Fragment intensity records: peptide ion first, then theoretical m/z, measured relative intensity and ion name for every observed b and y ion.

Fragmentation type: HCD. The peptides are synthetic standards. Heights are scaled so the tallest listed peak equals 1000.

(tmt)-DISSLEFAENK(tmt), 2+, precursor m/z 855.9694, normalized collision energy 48
-----
Mz 345.197 Int 1000 = b(1)
Mz 632.345 Int 280 = b(4)
Mz 458.281 Int 200 = b(2)
Mz 545.313 Int 200 = b(3)
Mz 874.472 Int 160 = b(6)
Mz 376.276 Int 130 = y(1)
Mz 745.429 Int 100 = b(5)
Mz 490.319 Int 90 = y(2)
Mz 619.361 Int 40 = y(3)
Mz 690.398 Int 30 = y(4)
Mz 1021.540 Int 30 = b(7)
Mz 837.467 Int 20 = y(5)
-----

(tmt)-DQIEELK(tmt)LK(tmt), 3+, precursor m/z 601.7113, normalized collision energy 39
-----
Mz 376.276 Int 1000 = y(1)
Mz 345.197 Int 880 = b(1)
Mz 489.360 Int 360 = y(2)
Mz 473.256 Int 260 = b(2)
Mz 729.968 Int 230 = y(8)++
Mz 480.355 Int 210 = y(4)++
Mz 844.425 Int 180 = b(5)
Mz 544.876 Int 170 = y(5)++
Mz 586.340 Int 170 = b(3)
Mz 657.887 Int 170 = b(7)++
Mz 715.382 Int 170 = b(4)
Mz 665.939 Int 130 = y(7)++
Mz 609.397 Int 110 = y(6)++
Mz 423.812 Int 90 = y(3)++
Mz 714.429 Int 90 = b(8)++
Mz 957.509 Int 80 = b(6)
Mz 846.618 Int 50 = y(3)
Mz 1088.744 Int 50 = y(5)
Mz 1217.787 Int 40 = y(6)
Mz 1427.851 Int 40 = b(8)
-----

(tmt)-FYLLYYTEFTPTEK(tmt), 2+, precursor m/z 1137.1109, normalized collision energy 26
-----
Mz 703.419 Int 1000 = y(4)
Mz 766.470 Int 750 = b(4)
Mz 653.386 Int 500 = b(3)
Mz 804.466 Int 500 = y(5)
Mz 929.533 Int 500 = b(5)
Mz 1181.625 Int 500 = y(8)
Mz 376.276 Int 250 = y(1)
Mz 540.302 Int 250 = b(2)
Mz 951.535 Int 250 = y(6)
Mz 1092.597 Int 250 = b(6)
Mz 1344.688 Int 250 = y(9)
-----

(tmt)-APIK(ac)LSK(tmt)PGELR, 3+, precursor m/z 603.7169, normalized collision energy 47
-----
Mz 301.207 Int 1000 = b(1)
Mz 288.203 Int 880 = y(2)
Mz 175.119 Int 710 = y(1)
Mz 571.320 Int 450 = y(5)
Mz 681.450 Int 210 = b(4)
Mz 511.344 Int 190 = b(3)
Mz 754.972 Int 150 = y(11)++
Mz 398.260 Int 130 = b(2)
Mz 1015.610 Int 100 = y(7)
Mz 1128.694 Int 100 = y(8)
Mz 649.903 Int 90 = y(9)++
Mz 794.534 Int 80 = b(5)
Mz 1298.799 Int 80 = y(9)
Mz 619.915 Int 60 = b(7)++
Mz 706.445 Int 50 = y(10)++
Mz 474.267 Int 40 = y(4)
Mz 508.309 Int 40 = y(7)++
Mz 564.851 Int 40 = y(8)++
Mz 881.566 Int 40 = b(6)
Mz 464.793 Int 30 = y(6)++
Mz 341.228 Int 20 = b(4)++
Mz 417.246 Int 20 = y(3)
Mz 761.474 Int 20 = b(10)++
Mz 928.578 Int 20 = y(6)
Mz 1411.883 Int 20 = y(10)
Mz 1508.936 Int 20 = y(11)
Mz 818.016 Int 10 = b(11)++
-----

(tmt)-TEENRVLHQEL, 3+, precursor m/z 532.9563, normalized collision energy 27
-----
Mz 604.833 Int 1000 = b(8)++
Mz 668.862 Int 359 = b(9)++
Mz 536.303 Int 269 = b(7)++
Mz 504.783 Int 128 = y(8)++
Mz 589.303 Int 128 = b(3)
Mz 389.203 Int 90 = y(3)
Mz 526.262 Int 90 = y(4)
Mz 132.102 Int 77 = y(1)
Mz 733.383 Int 77 = b(10)++
Mz 261.145 Int 38 = y(2)
Mz 430.227 Int 38 = b(5)++
Mz 479.761 Int 38 = b(6)++
Mz 460.260 Int 26 = b(2)
Mz 569.304 Int 26 = y(9)++
Mz 639.346 Int 13 = y(5)
-----

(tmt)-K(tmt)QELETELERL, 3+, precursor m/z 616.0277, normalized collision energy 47
-----
Mz 422.768 Int 1000 = b(3)++
Mz 543.832 Int 700 = b(5)++
Mz 288.203 Int 430 = y(2)
Mz 417.246 Int 390 = y(3)
Mz 530.330 Int 380 = y(4)
Mz 479.310 Int 350 = b(4)++
Mz 594.355 Int 290 = b(6)++
Mz 358.247 Int 270 = b(2)++
Mz 659.372 Int 270 = y(5)
Mz 294.218 Int 210 = b(1)++
Mz 658.877 Int 200 = b(7)++
Mz 760.420 Int 170 = y(6)
Mz 889.463 Int 170 = y(7)
Mz 132.102 Int 100 = y(1)
Mz 587.428 Int 90 = b(1)
Mz 1002.547 Int 90 = y(8)
Mz 779.940 Int 50 = b(9)++
Mz 844.529 Int 50 = b(3)
Mz 1131.589 Int 40 = y(9)
Mz 1259.648 Int 30 = y(10)
Mz 445.235 Int 20 = y(7)++
Mz 715.487 Int 20 = b(2)
Mz 1086.656 Int 20 = b(5)
Mz 209.126 Int 10 = y(3)++
-----

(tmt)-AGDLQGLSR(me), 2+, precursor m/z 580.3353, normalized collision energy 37
-----
Mz 473.256 Int 1000 = b(3)
Mz 687.415 Int 690 = y(6)
Mz 189.135 Int 680 = y(1)
Mz 771.420 Int 500 = b(6)
Mz 586.340 Int 270 = b(4)
Mz 301.207 Int 220 = b(1)
Mz 714.398 Int 210 = b(5)
Mz 859.463 Int 210 = y(8)
Mz 884.504 Int 200 = b(7)
Mz 971.536 Int 130 = b(8)
Mz 446.272 Int 90 = y(4)
Mz 802.442 Int 90 = y(7)
Mz 574.331 Int 60 = y(5)
Mz 276.167 Int 40 = y(2)
Mz 389.251 Int 20 = y(3)
-----

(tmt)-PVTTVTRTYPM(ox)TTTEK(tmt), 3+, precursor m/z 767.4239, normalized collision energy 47
-----
Mz 376.276 Int 1000 = y(1)
Mz 628.387 Int 560 = b(4)
Mz 426.291 Int 540 = b(2)
Mz 707.414 Int 490 = y(4)
Mz 527.339 Int 440 = b(3)
Mz 505.318 Int 430 = y(2)
Mz 606.366 Int 380 = y(3)
Mz 727.455 Int 320 = b(5)
Mz 828.503 Int 190 = b(6)
Mz 808.461 Int 150 = y(5)
Mz 492.806 Int 120 = b(7)++
Mz 327.223 Int 100 = b(1)
Mz 354.210 Int 30 = y(4)++
Mz 543.329 Int 30 = b(8)++
Mz 673.388 Int 30 = b(10)++
Mz 478.252 Int 20 = y(6)++
-----

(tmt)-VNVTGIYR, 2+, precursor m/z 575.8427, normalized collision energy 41
-----
Mz 175.119 Int 1000 = y(1)
Mz 700.419 Int 800 = b(5)
Mz 443.282 Int 390 = b(2)
Mz 329.239 Int 240 = b(1)
Mz 822.447 Int 210 = y(7)
Mz 813.503 Int 200 = b(6)
Mz 542.350 Int 160 = b(3)
Mz 643.398 Int 160 = b(4)
Mz 609.336 Int 130 = y(5)
Mz 508.288 Int 80 = y(4)
Mz 338.182 Int 60 = y(2)
Mz 708.404 Int 50 = y(6)
-----

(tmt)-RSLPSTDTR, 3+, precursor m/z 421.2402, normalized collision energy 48
-----
Mz 276.167 Int 1000 = y(2)
Mz 175.119 Int 380 = y(1)
Mz 193.639 Int 320 = b(1)++
Mz 237.155 Int 130 = b(2)++
Mz 579.273 Int 100 = y(5)
Mz 293.697 Int 60 = b(3)++
Mz 676.326 Int 60 = y(6)
Mz 385.740 Int 40 = b(5)++
Mz 386.271 Int 40 = b(1)
Mz 342.224 Int 30 = b(4)++
Mz 473.303 Int 30 = b(2)
Mz 492.241 Int 30 = y(4)
Mz 493.777 Int 30 = b(7)++
Mz 586.387 Int 30 = b(3)
Mz 391.194 Int 20 = y(3)
-----

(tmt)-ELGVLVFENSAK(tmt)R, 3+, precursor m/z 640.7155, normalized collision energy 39
-----
Mz 628.387 Int 1000 = b(4)
Mz 741.471 Int 829 = b(5)
Mz 359.213 Int 771 = b(1)
Mz 402.748 Int 771 = y(5)++
Mz 175.119 Int 514 = y(1)
Mz 345.727 Int 486 = y(4)++
Mz 529.318 Int 457 = b(3)
Mz 840.539 Int 400 = b(6)
Mz 781.467 Int 343 = y(12)++
Mz 724.925 Int 286 = y(11)++
Mz 472.297 Int 200 = b(2)
Mz 646.880 Int 200 = y(9)++
Mz 873.514 Int 200 = b(12)++
Mz 1080.600 Int 200 = y(7)
Mz 540.804 Int 143 = y(7)++
Mz 804.489 Int 143 = y(5)
Mz 590.338 Int 114 = y(8)++
Mz 933.531 Int 114 = y(6)
Mz 1179.668 Int 114 = y(8)
Mz 467.269 Int 86 = y(6)++
Mz 690.446 Int 86 = y(4)
Mz 1292.752 Int 86 = y(9)
Mz 302.211 Int 57 = y(3)++
Mz 696.414 Int 57 = y(10)++
Mz 987.608 Int 57 = b(7)
Mz 1116.650 Int 57 = b(8)
Mz 532.377 Int 29 = y(2)
Mz 603.414 Int 29 = y(3)
-----

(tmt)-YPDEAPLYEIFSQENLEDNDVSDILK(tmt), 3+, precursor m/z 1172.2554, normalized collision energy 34
-----
Mz 805.393 Int 1000 = b(5)
Mz 376.276 Int 812 = y(1)
Mz 1307.636 Int 703 = b(9)
Mz 1015.530 Int 688 = b(7)
Mz 489.360 Int 625 = y(2)
Mz 804.503 Int 594 = y(5)
Mz 602.444 Int 391 = y(3)
Mz 1420.720 Int 359 = b(10)
Mz 393.234 Int 328 = b(1)
Mz 1376.711 Int 328 = y(10)
Mz 734.356 Int 297 = b(4)
Mz 1178.593 Int 297 = b(8)
Mz 1247.668 Int 281 = y(9)
Mz 605.313 Int 266 = b(3)
Mz 903.571 Int 266 = y(6)
Mz 1132.641 Int 203 = y(8)
Mz 1567.788 Int 203 = b(11)
Mz 717.471 Int 188 = y(4)
Mz 1018.598 Int 156 = y(7)
Mz 1603.838 Int 109 = y(12)
Mz 1489.795 Int 78 = y(11)
Mz 902.446 Int 62 = b(6)
Mz 1732.880 Int 62 = y(13)
Mz 1654.820 Int 47 = b(12)
Mz 1911.921 Int 16 = b(14)
Mz 1947.971 Int 16 = y(15)
-----